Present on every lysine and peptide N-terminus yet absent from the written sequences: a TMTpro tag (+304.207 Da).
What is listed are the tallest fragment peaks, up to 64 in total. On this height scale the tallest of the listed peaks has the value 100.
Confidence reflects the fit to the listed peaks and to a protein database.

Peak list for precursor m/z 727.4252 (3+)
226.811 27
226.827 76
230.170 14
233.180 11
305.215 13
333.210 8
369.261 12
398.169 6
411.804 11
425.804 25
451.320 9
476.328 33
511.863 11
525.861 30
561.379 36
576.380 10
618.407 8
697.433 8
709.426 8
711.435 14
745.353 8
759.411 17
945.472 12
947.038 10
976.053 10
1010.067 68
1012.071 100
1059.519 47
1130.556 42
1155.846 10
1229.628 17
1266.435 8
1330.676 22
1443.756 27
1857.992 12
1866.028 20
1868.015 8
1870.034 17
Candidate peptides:
  KITVAGGGESGQAGAIR (0.99)
Mass error: -1.5 ppm
Explained intensity: 44%
Bond coverage: 8 of 16
Termini: one end was not made by the enzyme
Residues whose order the peaks leave open: G8-E9, S10-A15, I16-R17
Peak labels:
226.811 27 unassigned
226.827 76 unassigned
230.170 14 unassigned
233.180 11 unassigned
305.215 13 tag ion
333.210 8 unassigned
369.261 12 b1++
398.169 6 unassigned
411.804 11 unassigned
425.804 25 b2++
451.320 9 unassigned
476.328 33 b3++
511.863 11 unassigned
525.861 30 b4++
561.379 36 b5++
576.380 10 unassigned
618.407 8 b7++
697.433 8 unassigned
709.426 8 unassigned
711.435 14 b9++
745.353 8 unassigned
759.411 17 y8
945.472 12 y10
947.038 10 b15++
976.053 10 unassigned
1010.067 68 unassigned
1012.071 100 unassigned
1059.519 47 y12
1130.556 42 y13
1155.846 10 unassigned
1229.628 17 y14
1266.435 8 unassigned
1330.676 22 y15
1443.756 27 y16
1857.992 12 unassigned
1866.028 20 unassigned
1868.015 8 unassigned
1870.034 17 unassigned

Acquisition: Proteins were cut into peptides with trypsin. Measured on Orbitrap Fusion Lumos.